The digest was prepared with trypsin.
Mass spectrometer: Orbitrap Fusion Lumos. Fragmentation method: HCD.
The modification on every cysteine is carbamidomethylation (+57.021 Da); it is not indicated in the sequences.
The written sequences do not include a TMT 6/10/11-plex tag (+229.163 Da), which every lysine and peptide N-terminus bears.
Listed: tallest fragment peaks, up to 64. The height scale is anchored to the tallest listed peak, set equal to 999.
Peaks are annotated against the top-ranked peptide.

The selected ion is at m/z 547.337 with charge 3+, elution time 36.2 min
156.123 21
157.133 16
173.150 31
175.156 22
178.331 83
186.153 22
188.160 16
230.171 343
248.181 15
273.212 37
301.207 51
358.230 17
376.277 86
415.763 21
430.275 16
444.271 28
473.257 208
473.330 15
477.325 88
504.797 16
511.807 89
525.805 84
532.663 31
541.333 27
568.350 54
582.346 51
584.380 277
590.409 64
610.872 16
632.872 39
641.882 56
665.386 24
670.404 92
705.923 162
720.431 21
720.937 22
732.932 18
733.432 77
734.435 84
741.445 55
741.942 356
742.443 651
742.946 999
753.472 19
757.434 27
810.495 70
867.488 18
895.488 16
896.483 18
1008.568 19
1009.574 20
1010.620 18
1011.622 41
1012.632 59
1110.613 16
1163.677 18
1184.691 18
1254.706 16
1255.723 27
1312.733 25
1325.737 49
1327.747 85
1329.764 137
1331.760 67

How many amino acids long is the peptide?
The peptide has 9 residues.

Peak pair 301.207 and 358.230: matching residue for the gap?
The match is glycine (G): gap 57.023, residue mass 57.021.

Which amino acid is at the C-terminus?
K (lysine).

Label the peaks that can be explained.
376.277 is y1 +K | 477.325 is y2 +T | 590.409 is y3 +L | 753.472 is y4 +Y | 810.495 is y5 +G | 584.380 is y6++ +K | 670.404 is y8++ +GD | 301.207 is b1 +A | 358.230 is b2 +G | 473.257 is b3 +D | 415.763 is b4++ +K | 444.271 is b5++ +G | 525.805 is b6++ +Y | 1163.677 is b7 +L | 582.346 is b7++ | 632.872 is b8++ +T | 273.212 is a1 | 541.333 is prec-H2O+++ | 230.171 is whole tag

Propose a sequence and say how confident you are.
AGDKGYLTK
ID confidence: 0.99

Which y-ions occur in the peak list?
y1, y2, y3, y4, y5, y6 and y8.

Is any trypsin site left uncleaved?
The missed-cleavage count is 1, with no cut after K4.

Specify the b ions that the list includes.
b1, b2, b3, b4, b5, b6, b7 and b8.